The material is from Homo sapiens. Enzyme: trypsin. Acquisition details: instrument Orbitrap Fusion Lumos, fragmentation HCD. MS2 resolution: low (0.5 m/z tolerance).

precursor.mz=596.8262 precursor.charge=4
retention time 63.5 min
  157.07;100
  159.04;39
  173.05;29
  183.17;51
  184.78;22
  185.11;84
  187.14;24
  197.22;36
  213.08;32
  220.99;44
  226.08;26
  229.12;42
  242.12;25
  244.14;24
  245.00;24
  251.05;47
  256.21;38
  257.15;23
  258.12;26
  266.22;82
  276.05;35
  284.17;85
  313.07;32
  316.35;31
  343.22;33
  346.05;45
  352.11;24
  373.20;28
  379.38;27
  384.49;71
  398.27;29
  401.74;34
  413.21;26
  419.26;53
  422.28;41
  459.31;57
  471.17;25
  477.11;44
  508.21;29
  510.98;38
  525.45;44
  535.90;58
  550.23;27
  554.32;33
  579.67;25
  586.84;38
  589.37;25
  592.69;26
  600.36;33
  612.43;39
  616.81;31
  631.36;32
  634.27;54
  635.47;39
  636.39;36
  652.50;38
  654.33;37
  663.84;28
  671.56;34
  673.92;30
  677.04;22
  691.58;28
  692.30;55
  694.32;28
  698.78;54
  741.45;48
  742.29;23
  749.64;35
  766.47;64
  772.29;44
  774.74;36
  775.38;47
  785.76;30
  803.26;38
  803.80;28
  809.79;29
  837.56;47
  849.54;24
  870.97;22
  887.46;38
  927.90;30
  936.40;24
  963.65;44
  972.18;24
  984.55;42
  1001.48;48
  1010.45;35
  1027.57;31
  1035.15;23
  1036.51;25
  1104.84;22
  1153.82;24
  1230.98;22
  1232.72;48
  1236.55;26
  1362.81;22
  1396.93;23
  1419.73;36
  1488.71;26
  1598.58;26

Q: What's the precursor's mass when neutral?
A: With 1.00728 as the proton mass, (m/z − 1.00728) × 4 = 2383.276 Da.

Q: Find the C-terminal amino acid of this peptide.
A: K (lysine).

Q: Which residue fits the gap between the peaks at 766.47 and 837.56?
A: Gap 71.09: alanine (A), residue mass 71.04.

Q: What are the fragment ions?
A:
y_2 +HK 284.17
y_4 +KL 525.45
y_6 +LQ 766.47
y_7 +A 837.56
y_11^2 634.27
y_12^2 +K 698.78
y_13^2 +F 772.29
y_15^2 +ET 887.46
y_17^2 +LD 1001.48
y_18^2 +A 1036.51
y_18^3 691.58
b_6 612.43
b_7 +E 741.45
b_10^3 +TFK 373.20
b_11 +D 1232.72
b_11^2 616.81
b_12^2 +A 652.50
b_14^2 +ED 774.74
b_15^2 +A 809.79
y_2-H2O 266.22
precursor-H2O^4 592.69
b_7 M+1 742.29

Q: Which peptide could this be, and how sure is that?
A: KALALDETFKDAEDALQKLHK (confidence 99%)

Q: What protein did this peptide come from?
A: Tetratricopeptide repeat protein 14 (TTC14, Q96N46), residues 407 to 427.

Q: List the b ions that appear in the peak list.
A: b6, b7, b10, b11, b12, b14 and b15.

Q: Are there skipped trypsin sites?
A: Uncut after K1, K10 and K18; total 3.

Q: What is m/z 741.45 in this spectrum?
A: m/z 741.45 is identified as b_7, representing the first 7 residues (KALALDE), charge 1+.